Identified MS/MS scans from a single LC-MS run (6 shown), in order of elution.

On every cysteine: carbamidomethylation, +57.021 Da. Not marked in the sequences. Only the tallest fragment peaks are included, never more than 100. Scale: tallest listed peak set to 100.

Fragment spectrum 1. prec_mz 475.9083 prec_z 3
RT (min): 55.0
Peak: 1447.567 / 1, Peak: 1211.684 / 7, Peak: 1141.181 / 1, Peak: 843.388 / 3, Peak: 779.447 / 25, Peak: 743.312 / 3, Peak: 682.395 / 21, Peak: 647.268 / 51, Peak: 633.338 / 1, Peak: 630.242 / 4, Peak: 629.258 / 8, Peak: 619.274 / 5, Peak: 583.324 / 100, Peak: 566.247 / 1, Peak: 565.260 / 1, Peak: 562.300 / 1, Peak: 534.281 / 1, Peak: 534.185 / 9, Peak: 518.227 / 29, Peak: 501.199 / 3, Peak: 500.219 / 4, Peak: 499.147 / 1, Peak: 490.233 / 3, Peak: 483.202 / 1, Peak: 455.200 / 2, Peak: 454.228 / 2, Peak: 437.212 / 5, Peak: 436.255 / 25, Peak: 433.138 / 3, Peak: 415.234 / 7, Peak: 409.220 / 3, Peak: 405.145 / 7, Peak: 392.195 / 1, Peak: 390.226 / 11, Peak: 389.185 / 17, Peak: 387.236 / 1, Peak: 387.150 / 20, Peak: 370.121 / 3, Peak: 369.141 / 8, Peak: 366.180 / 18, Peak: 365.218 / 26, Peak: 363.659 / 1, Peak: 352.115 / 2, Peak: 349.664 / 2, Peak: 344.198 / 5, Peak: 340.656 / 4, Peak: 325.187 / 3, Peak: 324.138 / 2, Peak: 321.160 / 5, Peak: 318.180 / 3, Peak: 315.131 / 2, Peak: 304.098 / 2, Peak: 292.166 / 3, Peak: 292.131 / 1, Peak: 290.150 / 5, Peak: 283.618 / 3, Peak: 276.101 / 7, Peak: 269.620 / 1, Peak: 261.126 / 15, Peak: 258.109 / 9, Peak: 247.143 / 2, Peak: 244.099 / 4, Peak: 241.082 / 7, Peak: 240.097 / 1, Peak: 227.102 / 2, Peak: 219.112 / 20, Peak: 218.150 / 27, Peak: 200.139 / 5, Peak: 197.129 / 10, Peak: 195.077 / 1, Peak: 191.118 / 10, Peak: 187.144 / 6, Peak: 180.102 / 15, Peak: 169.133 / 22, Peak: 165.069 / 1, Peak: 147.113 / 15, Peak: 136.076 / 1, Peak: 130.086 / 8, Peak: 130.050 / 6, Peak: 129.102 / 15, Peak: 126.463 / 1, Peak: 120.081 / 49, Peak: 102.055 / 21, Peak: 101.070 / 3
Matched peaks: 101.07 [imm. Q] | 102.06 [imm. E] | 120.08 [imm. F] | 129.10 [y1-H2O] | 130.09 [y1-NH3] | 147.11 [y1] | 191.12 [internal-FA-CO] | 197.13 [b2-CH4SO] | 200.14 [y2-H2O] | 218.15 [y2] | 219.11 [internal-FA] | 227.10 [internal-EP] | 240.10 [internal-QE-H2O] | 247.14 [internal-VF] | 258.11 [internal-QE] | 261.13 [b2] | 276.10 [internal-M[Oxidation]Q] | 290.15 [internal-AFA] | 292.17 [y5^2+] | 318.18 [internal-VFA] | 325.19 [b3-CH4SO] | 344.20 [internal-PVF] | 365.22 [y3] | 366.18 [internal-FAF] | 369.14 [internal-QEE-H2O] | 387.15 [internal-QEE] | 389.19 [b3] | 390.23 [y7^2+] | 405.15 [internal-M[Oxidation]QE] | 415.23 [internal-PVFA] | 436.26 [y4] | 454.23 [b4-CH4SO] | 490.23 [a4] | 500.22 [b4-H2O] | 501.20 [b4-NH3] | 518.23 [b4] | 534.19 [internal-M[Oxidation]QEE] | 562.30 [internal-PVFAF] | 583.32 [y5] | 619.27 [a5] | 629.26 [b5-H2O] | 630.24 [b5-NH3] | 633.34 [internal-PVFAFA] | 647.27 [b5] | 682.40 [y6] | 779.45 [y7] | 843.39 [b7]
Peptide: IM[Oxidation]QEEPVFAFAK, 99%
Molecular formula: C66H100N14O19S
Theoretical neutral mass: 1424.7010 Da
Source protein: Glutaminase A (SMACR_02525, A0A8S8ZQD4)
Position in protein: 257-268
Order taken from the database: I1-M2

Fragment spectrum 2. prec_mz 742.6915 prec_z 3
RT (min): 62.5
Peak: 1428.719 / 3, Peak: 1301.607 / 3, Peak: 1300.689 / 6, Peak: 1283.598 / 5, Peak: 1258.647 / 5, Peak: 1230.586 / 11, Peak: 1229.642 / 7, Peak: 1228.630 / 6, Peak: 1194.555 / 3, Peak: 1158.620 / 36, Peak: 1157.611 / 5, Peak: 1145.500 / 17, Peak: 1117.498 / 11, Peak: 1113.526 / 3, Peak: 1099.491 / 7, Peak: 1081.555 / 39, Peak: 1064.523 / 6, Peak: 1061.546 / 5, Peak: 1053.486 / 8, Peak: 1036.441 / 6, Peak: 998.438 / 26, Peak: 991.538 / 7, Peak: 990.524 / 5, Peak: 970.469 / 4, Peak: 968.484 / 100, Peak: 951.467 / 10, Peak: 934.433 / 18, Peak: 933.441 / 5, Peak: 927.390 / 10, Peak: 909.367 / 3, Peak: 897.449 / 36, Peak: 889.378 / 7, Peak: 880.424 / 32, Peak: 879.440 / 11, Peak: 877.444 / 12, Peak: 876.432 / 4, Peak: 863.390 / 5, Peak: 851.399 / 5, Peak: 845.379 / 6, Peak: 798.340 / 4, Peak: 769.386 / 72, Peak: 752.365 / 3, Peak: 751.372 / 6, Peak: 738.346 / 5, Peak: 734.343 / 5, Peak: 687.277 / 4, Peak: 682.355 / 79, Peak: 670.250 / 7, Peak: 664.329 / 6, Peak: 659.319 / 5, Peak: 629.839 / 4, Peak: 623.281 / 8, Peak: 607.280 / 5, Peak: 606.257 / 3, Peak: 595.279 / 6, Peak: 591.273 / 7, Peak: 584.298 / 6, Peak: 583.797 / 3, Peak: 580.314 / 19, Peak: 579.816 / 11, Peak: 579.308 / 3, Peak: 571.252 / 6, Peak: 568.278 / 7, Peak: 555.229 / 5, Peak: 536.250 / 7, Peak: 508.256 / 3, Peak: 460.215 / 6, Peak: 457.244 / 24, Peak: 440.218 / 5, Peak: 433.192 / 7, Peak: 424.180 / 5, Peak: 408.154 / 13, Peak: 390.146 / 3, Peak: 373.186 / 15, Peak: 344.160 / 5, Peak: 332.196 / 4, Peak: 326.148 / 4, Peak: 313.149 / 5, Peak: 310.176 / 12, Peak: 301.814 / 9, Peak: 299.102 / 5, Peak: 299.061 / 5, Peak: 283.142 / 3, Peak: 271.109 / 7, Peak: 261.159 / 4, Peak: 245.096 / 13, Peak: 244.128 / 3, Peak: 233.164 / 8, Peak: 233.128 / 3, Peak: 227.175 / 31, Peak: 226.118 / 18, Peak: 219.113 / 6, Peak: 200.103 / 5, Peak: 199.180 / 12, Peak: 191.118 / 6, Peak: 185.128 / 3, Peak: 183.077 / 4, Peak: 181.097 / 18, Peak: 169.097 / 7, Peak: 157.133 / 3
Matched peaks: 157.13 [internal-LA-CO] | 181.10 [b2-CH4SO] | 185.13 [internal-LA] | 191.12 [internal-AF-CO] | 200.10 [internal-AQ] | 219.11 [internal-AF] | 226.12 [internal-PQ] | 233.16 [internal-FL-CO] | 244.13 [internal-DK] | 245.10 [b2] | 261.16 [internal-FL] | 310.18 [y2] | 313.15 [internal-QSP] | 332.20 [internal-AFL] | 344.16 [b3-CH4SO] | 373.19 [internal-PQF] | 390.15 [b3-H2O] | 408.15 [b3] | 440.22 [y3-NH3] | 457.24 [y3] | 460.22 [internal-SPQF] | 536.25 [internal-PQFY] | 555.23 [b4] | 568.28 [y4-NH3] | 606.26 [b5-CH4SO] | 670.25 [b5] | 682.36 [y5] | 751.37 [y6-H2O] | 752.37 [y6-NH3] | 769.39 [y6] | 798.34 [b6] | 863.39 [b7-CH4SO] | 879.44 [y7-H2O] | 880.42 [y7-NH3] | 897.45 [y7] | 909.37 [b7-H2O] | 927.39 [b7] | 934.43 [b8-CH4SO] | 951.47 [y8-NH3] | 968.48 [y8] | 998.44 [b8] | 1064.52 [y9-NH3] | 1081.56 [y9] | 1113.53 [precursor^2+] | 1117.50 [a9] | 1145.50 [b9] | 1228.63 [y10] | 1229.64 [y10 iso1] | 1428.72 [y12]
Peptide: M[Oxidation]PYFDKEAFLAQSPQFYK, 99%
Molecular formula: C106H148N22O29S
Theoretical neutral mass: 2225.0503 Da
Source protein: Aspartate--tRNA ligase, cytoplasmic (SMACR_00193, A0A8S9A0Y6)
Position in protein: 315-332
Order taken from the database: M1-P2, P14-Q15, Y17-K18

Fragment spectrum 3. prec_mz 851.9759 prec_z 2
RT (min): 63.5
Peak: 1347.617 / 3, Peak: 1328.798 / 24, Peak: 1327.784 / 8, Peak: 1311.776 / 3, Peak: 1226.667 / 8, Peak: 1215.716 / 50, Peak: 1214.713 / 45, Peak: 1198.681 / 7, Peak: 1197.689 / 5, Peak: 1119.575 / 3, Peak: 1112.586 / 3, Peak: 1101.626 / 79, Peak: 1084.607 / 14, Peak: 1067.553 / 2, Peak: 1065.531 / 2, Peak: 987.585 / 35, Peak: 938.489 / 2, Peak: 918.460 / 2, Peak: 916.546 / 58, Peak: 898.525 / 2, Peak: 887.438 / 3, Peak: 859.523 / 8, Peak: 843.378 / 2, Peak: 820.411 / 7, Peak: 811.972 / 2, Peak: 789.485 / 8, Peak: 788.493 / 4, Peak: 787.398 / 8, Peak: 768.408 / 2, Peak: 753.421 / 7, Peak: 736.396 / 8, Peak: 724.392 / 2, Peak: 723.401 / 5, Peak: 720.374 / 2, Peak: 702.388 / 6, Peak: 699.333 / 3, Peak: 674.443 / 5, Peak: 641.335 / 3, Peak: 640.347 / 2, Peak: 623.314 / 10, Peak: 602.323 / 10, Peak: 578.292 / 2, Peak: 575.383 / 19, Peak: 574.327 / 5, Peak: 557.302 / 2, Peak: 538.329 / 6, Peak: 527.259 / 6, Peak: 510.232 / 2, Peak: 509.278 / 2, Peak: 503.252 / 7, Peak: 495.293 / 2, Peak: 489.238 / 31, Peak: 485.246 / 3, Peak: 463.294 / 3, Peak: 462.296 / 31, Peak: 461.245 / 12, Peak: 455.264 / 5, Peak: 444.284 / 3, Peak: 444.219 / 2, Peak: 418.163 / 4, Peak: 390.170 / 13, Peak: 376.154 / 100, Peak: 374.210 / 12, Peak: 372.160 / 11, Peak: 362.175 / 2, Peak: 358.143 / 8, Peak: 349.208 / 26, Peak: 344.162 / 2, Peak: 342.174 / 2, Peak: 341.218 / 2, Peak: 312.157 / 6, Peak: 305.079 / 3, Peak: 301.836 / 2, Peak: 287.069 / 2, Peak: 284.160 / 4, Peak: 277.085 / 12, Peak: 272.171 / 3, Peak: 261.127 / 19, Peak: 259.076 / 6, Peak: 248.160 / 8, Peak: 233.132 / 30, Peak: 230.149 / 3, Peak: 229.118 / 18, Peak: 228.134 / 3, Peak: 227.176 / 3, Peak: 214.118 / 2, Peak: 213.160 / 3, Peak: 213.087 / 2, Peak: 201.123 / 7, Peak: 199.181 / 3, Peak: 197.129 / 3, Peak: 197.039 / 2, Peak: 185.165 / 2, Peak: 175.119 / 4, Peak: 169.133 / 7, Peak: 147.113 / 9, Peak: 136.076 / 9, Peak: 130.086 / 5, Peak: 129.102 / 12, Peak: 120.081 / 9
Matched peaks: 129.10 [y1-H2O] | 130.09 [y1-NH3] | 147.11 [y1] | 185.17 [internal-VI-CO] | 199.18 [internal-IL-CO] | 201.12 [a2] | 213.16 [internal-VI] | 214.12 [internal-NV] | 227.18 [internal-IL] | 228.13 [internal-LN] | 229.12 [b2] | 230.15 [y2-H2O] | 233.13 [internal-M[Oxidation]I-CO] | 248.16 [y2] | 259.08 [internal-EM[Oxidation]-H2O] | 261.13 [internal-M[Oxidation]I] | 277.09 [internal-EM[Oxidation]] | 312.16 [b3-CH4SO] | 341.22 [internal-ILN] | 342.17 [internal-GANV] | 349.21 [y3] | 358.14 [b3-H2O] | 372.16 [internal-EM[Oxidation]I-H2O] | 374.21 [internal-M[Oxidation]IL] | 376.15 [b3] | 390.17 [internal-EM[Oxidation]I] | 444.28 [y4-H2O] | 461.25 [a4] | 462.30 [y4] | 489.24 [b4] | 503.25 [internal-EM[Oxidation]IL] | 574.33 [a5] | 575.38 [y5] | 602.32 [b5] | 674.44 [y6] | 699.33 [b6-NH3] | 723.40 [b7-CH4SO] | 787.40 [b7] | 788.49 [y7] | 859.52 [y8] | 898.53 [y9-H2O] | 916.55 [y9] | 987.59 [y10] | 1084.61 [y11-NH3] | 1101.63 [y11] | 1197.69 [y12-NH3] | 1214.71 [y12] | 1215.72 [y12 iso1] | 1327.78 [y13]
Peptide: VEM[Oxidation]ILNAGANVILTTK, 99%
Molecular formula: C74H131N19O24S
Theoretical neutral mass: 1701.9335 Da
Source protein: T-complex protein 1 subunit alpha (SMACR_01159, A0A8S8ZE46)
Position in protein: 275-290
Order taken from the database: V1-E2

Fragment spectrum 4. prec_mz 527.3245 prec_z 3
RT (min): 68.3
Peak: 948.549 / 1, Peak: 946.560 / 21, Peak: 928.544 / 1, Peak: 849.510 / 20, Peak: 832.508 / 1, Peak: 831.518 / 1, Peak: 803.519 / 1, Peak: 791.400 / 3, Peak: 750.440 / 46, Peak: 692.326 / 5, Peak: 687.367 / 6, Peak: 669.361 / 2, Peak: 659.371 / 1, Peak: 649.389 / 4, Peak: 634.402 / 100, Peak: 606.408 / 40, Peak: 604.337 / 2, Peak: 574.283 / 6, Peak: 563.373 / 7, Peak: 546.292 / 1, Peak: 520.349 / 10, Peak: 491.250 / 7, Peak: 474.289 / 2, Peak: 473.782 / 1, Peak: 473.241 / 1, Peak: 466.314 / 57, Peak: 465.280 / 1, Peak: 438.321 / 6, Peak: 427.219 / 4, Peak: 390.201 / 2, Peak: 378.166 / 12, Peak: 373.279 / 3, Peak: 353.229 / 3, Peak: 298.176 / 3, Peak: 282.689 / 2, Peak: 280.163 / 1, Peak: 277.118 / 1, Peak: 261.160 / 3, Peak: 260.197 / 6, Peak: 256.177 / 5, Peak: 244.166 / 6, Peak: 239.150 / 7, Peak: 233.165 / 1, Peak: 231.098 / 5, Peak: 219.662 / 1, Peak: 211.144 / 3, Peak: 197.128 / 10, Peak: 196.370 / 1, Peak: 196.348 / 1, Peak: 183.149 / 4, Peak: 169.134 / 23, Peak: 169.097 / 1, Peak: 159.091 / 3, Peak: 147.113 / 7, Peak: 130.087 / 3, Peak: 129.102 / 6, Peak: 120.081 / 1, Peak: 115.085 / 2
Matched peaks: 120.08 [b2-NH3^2+] | 129.10 [y1-H2O] | 130.09 [y1-NH3] | 147.11 [y1] | 169.10 [internal-PA] | 169.13 [internal-PV-CO] | 183.15 [internal-PL-CO] | 197.13 [internal-PV] | 211.14 [internal-PL] | 231.10 [internal-TE] | 233.17 [internal-FL-CO] | 239.15 [b2-NH3] | 256.18 [b2] | 260.20 [y2] | 261.16 [internal-FL] | 277.12 [internal-EF] | 280.16 [internal-PVT-H2O] | 298.18 [internal-PVT] | 353.23 [b3] | 373.28 [y3] | 378.17 [internal-TEF] | 390.20 [internal-EFL] | 427.22 [internal-PVTE] | 438.32 [a4] | 466.31 [b4] | 473.78 [y8^2+] | 491.25 [internal-TEFL] | 520.35 [y4] | 563.37 [b5] | 574.28 [internal-PVTEF] | 606.41 [a6] | 634.40 [b6] | 649.39 [y5] | 687.37 [internal-PVTEFL] | 750.44 [y6] | 849.51 [y7] | 928.54 [y8-H2O] | 946.56 [y8]
Peptide: VRPLPAPVTEFLLK, 99%
Molecular formula: C76H126N18O18
Theoretical neutral mass: 1578.9497 Da
Source protein: Ribosome assembly protein 1 (SMACR_00094, A0A8S8ZSA5)
Position in protein: 726-739
Order taken from the database: V1-R2

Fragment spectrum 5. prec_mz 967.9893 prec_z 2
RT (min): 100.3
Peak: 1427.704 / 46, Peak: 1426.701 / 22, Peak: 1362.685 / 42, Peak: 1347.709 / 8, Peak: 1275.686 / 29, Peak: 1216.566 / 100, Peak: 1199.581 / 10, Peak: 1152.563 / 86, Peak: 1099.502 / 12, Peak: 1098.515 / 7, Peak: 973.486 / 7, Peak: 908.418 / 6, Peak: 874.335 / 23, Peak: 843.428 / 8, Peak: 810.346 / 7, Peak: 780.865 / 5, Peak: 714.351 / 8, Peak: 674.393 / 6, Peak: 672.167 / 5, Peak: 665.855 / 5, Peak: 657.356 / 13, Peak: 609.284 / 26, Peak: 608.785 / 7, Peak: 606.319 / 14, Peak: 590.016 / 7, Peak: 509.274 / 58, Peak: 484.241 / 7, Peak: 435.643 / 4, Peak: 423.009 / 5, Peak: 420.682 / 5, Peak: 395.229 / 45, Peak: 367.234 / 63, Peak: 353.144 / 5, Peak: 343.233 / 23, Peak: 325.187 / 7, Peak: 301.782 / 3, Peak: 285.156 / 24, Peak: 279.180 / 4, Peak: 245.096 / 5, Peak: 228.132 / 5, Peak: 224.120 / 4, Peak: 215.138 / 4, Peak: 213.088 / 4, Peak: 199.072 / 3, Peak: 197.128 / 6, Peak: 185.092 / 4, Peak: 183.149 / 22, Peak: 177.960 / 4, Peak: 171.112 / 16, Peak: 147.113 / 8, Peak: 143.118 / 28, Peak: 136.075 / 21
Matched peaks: 147.11 [y1] | 197.13 [a2] | 285.16 [internal-GIN] | 325.19 [internal-INP] | 343.23 [y3] | 367.23 [a4] | 395.23 [b4] | 509.27 [b5] | 606.32 [b6] | 608.79 [y11^2+] | 657.36 [y7] | 843.43 [y8] | 1152.56 [y11-CH4SO] | 1216.57 [y11] | 1426.70 [y13]
Peptide: [Gln->pyro-Glu]-QIGINPLPM[Oxidation]EWGAADPVK, 90%
Molecular formula: C88H135N21O26S
Theoretical neutral mass: 1933.9608 Da
Source protein: GTP cyclohydrolase II (SMACR_07018, A0A8S8ZCW7)
Position in protein: 104-121
Order taken from the database: Q1-I4, P8-E10, G12-D15, P16-V17

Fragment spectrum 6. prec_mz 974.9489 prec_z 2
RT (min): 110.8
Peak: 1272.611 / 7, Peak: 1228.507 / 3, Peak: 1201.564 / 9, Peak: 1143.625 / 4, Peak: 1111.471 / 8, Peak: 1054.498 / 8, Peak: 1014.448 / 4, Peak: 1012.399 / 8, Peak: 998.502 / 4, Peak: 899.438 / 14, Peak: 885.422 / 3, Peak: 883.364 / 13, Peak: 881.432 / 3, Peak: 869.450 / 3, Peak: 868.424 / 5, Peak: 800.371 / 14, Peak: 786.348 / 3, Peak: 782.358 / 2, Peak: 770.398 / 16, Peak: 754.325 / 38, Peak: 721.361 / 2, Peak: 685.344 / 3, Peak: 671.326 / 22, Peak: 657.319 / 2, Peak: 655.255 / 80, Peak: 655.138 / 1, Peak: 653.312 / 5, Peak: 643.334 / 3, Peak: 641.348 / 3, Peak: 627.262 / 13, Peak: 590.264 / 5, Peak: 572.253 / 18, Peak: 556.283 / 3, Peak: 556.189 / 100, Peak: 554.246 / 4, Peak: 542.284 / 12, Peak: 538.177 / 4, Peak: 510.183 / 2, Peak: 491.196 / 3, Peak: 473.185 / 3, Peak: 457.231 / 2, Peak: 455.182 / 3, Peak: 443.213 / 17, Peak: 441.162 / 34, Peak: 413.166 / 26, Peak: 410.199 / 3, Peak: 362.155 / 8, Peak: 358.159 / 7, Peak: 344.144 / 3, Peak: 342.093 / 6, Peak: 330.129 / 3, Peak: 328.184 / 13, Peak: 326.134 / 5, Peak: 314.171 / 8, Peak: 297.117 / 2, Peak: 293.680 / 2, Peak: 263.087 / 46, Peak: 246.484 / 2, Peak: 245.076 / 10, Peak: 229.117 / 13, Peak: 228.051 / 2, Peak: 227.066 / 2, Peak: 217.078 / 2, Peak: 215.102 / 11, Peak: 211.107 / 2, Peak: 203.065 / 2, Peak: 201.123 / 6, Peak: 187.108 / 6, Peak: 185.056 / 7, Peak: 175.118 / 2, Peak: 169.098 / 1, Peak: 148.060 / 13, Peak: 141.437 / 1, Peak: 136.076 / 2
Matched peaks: 175.12 [y1] | 721.36 [y6] | 868.42 [y7] | 1054.50 [y8] | 1201.56 [y9] | 1228.51 [b10] | 1272.61 [y10]
Peptide: IGDEDFAFWFGDLNFR, 90%
Molecular formula: C93H121N21O26
Theoretical neutral mass: 1947.8792 Da
Source protein: Inositol polyphosphate-related phosphatase domain-containing protein (SMACR_02726, A0A8S8ZZU0)
Position in protein: 265-280
Order taken from the database: I1-F6, G11-F15

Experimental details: The origin of the sample is Sordaria macrospora. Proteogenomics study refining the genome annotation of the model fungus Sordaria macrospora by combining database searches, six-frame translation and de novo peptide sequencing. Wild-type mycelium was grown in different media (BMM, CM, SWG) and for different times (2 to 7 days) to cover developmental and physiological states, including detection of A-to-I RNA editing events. Sample conditions: strain: R19027 (wild type); genotype: wild type; genome: PRJNA391581; material: mycelium; time: 7 days; medium: BMM liquid medium; method: trypsin digestion, pH 8. Protein digestion was performed with trypsin.